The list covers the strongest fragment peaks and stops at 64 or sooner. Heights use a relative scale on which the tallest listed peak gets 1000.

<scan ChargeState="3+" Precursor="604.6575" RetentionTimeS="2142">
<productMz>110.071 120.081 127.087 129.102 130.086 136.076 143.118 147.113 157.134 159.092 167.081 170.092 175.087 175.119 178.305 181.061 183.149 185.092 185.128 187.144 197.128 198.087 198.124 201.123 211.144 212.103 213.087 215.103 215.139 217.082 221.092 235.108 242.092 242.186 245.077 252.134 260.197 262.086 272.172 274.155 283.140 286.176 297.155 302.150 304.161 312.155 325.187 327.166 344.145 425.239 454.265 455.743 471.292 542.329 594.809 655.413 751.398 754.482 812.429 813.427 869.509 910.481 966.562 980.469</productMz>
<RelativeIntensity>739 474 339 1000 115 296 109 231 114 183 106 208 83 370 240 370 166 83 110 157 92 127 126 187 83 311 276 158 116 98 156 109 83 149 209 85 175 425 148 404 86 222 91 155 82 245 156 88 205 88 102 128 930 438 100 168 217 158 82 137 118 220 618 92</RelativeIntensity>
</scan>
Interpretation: NM(+15.99)VDELKPDVIAPNLK
How sure: almost certain, 99%
Runners-up: none
Mods: oxidation on M2; Formula: C79H134N20O26S; Intensity explained: 40%; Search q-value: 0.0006; Taxon: Scylla paramamosain; Precursor neutral mass: 1810.951 Da; Residues whose order the peaks leave open: N1-M2, V3-K7, P13-N14
Annotation: {"y1-H2O": 129.102, "y4": 471.292, "y9": 966.562, "y5": 542.329, "b2": 262.086, "PDV internal": 312.155, "y1": 147.113, "VDE internal": 344.145, "y2": 260.197, "y6": 655.413, "y7": 754.482, "PNL internal": 325.187, "y2-H2O": 242.186, "b2-CH4SO": 198.087, "y8": 869.509, "y1-NH3": 130.086, "y4-NH3": 454.265, "b3-CH4SO": 297.155, "PDVI internal": 425.239, "APN internal": 283.140}

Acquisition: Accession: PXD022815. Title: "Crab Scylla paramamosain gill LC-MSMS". The specimen is from Scylla paramamosain. Peptides were produced with trypsin as the protease. Acquisition: HCD on Orbitrap Fusion Lumos.